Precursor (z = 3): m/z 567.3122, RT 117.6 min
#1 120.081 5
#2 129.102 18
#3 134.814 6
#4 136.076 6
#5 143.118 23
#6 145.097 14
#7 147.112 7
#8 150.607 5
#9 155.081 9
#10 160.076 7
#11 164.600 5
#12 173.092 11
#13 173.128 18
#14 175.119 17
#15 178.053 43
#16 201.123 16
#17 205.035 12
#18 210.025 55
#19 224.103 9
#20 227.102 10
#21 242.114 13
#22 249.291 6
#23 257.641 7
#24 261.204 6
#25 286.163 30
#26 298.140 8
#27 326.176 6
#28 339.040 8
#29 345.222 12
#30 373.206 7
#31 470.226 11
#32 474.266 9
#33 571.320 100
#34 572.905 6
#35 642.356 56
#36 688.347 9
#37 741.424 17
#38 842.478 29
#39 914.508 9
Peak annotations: 175.12 (y1), 345.22 (y3), 474.27 (y4), 571.32 (y5), 286.16 (y5²⁺), 642.36 (y6), 741.42 (y7), 842.48 (y8), 173.09 (b2), 373.21 (b4), 688.35 (b7), 164.60 (y3-NH3²⁺), 155.08 (b2-H2O), 242.11 (b3-H2O), 145.10 (a2), 173.13 (internal SL-CO), 201.12 (internal SL), 227.10 (internal PE), 298.14 (internal APE)
Shortlist:
  ATSLVTDVATVAPEVAR [near certain]
PTMs: none; Elemental formula: C73H126N20O26; Theoretical neutral mass: 1698.9152 Da; Precursor mass error: -0.3 ppm; Matched intensity: 60%; Bond coverage: 10 of 16; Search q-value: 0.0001; Residues whose order the peaks leave open: A1-T2, S3-L4, V5-D7, V8-A9, V15-A16

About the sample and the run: Organisms in this study: Leishmania tarentolae and Trypanosoma cruzi cruzi. The protease here was trypsin. Mass spectrometer: Q Exactive.